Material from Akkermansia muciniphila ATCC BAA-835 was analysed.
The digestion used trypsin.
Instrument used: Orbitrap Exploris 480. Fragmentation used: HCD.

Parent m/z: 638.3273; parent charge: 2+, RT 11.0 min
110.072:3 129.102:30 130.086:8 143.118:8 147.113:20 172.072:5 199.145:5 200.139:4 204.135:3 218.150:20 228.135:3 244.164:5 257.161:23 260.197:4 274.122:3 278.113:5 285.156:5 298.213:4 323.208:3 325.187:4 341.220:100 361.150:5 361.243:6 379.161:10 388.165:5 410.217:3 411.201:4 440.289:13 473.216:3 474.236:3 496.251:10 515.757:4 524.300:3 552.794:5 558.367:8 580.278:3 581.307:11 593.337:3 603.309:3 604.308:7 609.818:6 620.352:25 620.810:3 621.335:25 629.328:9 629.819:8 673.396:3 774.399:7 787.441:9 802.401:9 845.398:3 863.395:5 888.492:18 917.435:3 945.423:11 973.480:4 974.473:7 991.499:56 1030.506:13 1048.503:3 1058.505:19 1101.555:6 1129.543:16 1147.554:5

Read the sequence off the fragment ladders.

Precursor neutral mass is 1274.640 Da (m/z 638.3273, charge state 2+).

y series read C-terminus first; origin at water plus a proton (19.018):
y1 147.113: +128.095 = K
y2 218.150: +71.037 = A
y? 558.367: +340.217 = a gap, left open
y? 673.396: +115.029 = D
y? 787.441: +114.045 = N
y? 888.492: +101.051 = T
y? 991.499: +103.007 = C
Between the last y ion and the whole peptide (MH+): 284.15 = a gap consistent with Q + R

Starting from a proton (1.007), the b series reads from the N-terminus:
b? 172.072: +171.065 = a gap consistent with G + N
b? 285.156: +113.084 = L/I
b? 388.165: +103.009 = C
b? 945.423: +557.258 = a gap, left open
b? 1058.505: +113.082 = L/I
b? 1129.543: +71.038 = A
Last b ion to whole peptide (MH+, less water): 128.09 = K

Across the two ladders, b 945.423 to the complement of y 558.367: 227.14 = a gap consistent with A + R, or L/I + N, or Q + V

Together the steps give <gap 171.065>LCTND<gap 227.14>LAK, with each open stretch written as its mass. I and L are not distinguished.

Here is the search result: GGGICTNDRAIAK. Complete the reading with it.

GGG accounts for the 171.065 gap (calc. 171.064).
RA accounts for the 227.14 gap (calc. 227.138).
The peptide's calculated mass is 1274.640 Da.

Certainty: firm, 99%
Annotated peaks: 129.102 is y1-H2O, 130.086 is y1-NH3, 147.113 is y1, 172.072 is b3, 200.139 is y2-H2O, 218.150 is y2, 228.135 is internal GGI, 257.161 is a4, 274.122 is internal GIC, 285.156 is b4, 388.165 is b5, 473.216 is b10++, 496.251 is y9++, 552.794 is y10++, 558.367 is y5, 581.307 is y11++, 609.818 is y12++, 629.328 is precursor-H2O++, 629.819 is precursor-NH3++, 673.396 is y6, 787.441 is y7, 888.492 is y8, 945.423 is b10, 973.480 is y9-H2O, 974.473 is y9-NH3, 991.499 is y9, 1030.506 is a11, 1058.505 is b11, 1129.543 is b12